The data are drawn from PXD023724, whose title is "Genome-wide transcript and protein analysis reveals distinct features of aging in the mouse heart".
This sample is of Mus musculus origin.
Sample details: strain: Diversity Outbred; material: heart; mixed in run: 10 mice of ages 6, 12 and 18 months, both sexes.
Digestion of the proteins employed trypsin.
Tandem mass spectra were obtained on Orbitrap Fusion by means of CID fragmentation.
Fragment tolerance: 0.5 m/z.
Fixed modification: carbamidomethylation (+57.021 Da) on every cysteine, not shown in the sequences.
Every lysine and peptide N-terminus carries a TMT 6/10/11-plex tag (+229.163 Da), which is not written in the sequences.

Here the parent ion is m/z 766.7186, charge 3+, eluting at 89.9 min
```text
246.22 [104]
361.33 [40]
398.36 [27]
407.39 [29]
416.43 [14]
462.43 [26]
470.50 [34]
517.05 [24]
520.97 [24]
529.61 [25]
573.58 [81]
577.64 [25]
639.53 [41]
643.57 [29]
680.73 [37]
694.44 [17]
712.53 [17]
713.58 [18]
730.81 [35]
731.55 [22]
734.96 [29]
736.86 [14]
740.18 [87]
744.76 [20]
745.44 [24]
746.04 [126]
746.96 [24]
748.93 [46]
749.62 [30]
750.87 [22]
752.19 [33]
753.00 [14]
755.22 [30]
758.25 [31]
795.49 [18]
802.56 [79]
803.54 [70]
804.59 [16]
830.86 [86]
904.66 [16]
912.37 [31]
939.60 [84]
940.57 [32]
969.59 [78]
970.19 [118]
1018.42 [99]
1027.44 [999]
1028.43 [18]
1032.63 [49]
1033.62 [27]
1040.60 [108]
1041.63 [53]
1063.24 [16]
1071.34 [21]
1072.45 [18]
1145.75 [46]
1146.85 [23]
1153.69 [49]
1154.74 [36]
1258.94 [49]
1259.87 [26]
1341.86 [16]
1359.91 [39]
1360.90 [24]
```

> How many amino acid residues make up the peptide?
18 amino acid residues.

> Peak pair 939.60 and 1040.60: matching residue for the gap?
They sit 101.00 apart, and that matches threonine (T) (residue mass 101.05).

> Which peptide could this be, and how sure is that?
SVIGGCTQLLTHYYDDAR 99%

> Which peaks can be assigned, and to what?
246.22 y2 | 361.33 y3 | 398.36 b2-H2O | 416.43 b2 | 470.50 y7^2 | 520.97 y8^2 | 529.61 b3 | 573.58 b9^2 | 577.64 y9^2 | 639.53 y5 | 643.57 b5 | 680.73 b11^2 | 740.18 b12-H2O^2 or y12-NH3^2 | 802.56 y6 | 830.86 b13^2 | 904.66 b7 | 939.60 y7 | 940.57 y7 isotope | 969.59 b15^2 | 1018.42 b16-H2O^2 | 1027.44 b16^2 | 1032.63 b8 | 1033.62 b8 isotope | 1040.60 y8 | 1041.63 y8 isotope | 1145.75 b9 | 1146.85 b9 isotope | 1153.69 y9 | 1154.74 y9 isotope | 1258.94 b10 | 1259.87 b10 isotope | 1359.91 b11 | 1360.90 b11 isotope

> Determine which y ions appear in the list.
y2, y3, y5, y6, y7, y8 and y9.

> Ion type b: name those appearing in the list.
b2, b3, b5, b7, b8, b9, b10, b11, b13, b15 and b16.

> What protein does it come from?
Long-chain-fatty-acid--CoA ligase 6 (Acsl6, Q91WC3), residues 73 to 90.

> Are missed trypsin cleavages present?
No missed cleavages.